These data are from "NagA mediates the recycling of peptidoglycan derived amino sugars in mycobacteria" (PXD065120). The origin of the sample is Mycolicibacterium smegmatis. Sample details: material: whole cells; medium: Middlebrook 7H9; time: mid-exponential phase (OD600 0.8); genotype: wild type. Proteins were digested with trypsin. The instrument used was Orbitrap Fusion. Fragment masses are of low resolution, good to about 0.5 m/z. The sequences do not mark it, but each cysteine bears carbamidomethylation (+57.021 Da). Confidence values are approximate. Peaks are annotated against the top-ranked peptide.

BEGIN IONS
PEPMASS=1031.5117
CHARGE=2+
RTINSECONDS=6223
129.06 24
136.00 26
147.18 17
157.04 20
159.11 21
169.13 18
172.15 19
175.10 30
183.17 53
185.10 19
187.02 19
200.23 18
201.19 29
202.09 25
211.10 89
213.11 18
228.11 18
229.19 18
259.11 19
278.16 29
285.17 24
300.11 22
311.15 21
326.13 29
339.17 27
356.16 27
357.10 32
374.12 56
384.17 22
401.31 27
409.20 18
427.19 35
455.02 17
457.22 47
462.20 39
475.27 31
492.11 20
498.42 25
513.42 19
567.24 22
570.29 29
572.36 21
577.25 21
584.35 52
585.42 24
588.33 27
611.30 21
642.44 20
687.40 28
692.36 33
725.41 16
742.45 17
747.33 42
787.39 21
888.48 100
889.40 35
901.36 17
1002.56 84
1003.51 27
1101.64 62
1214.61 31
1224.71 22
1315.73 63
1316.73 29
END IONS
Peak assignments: y1 +K = 147.18, y2 +M = 278.16, y4 +AL = 462.20, y5 +D = 577.25, y6 +D = 692.36, y8 +PV = 888.48, y9 +N = 1002.56, y10 +V = 1101.64, y11 +L = 1214.61, y12 +T = 1315.73, b2 +SN = 202.09, b3 +G = 259.11, b4 +D = 374.12, b6 +PL = 584.35, b7 +Y = 747.33, y1-H2O = 129.06, b2-NH3 = 185.10, b4-H2O = 356.16, b4-NH3 = 357.10, b6-NH3 = 567.24, Imm-Y = 136.00, b6 M+1 = 585.42, y8 M+1 = 889.40, y9 M+1 = 1003.51, y12 M+1 = 1316.73
Peptide: SNGDPLYTLVNPVDDALMK, probability 0.99
Mods: none | Elemental formula: C90H144N22O31S | Precursor error: -0.0 ppm | Bonds covered: 14 of 18 | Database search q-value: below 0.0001 | Order not shown by the fragments: S1-N2, P5-L6, P12-V13, A16-L17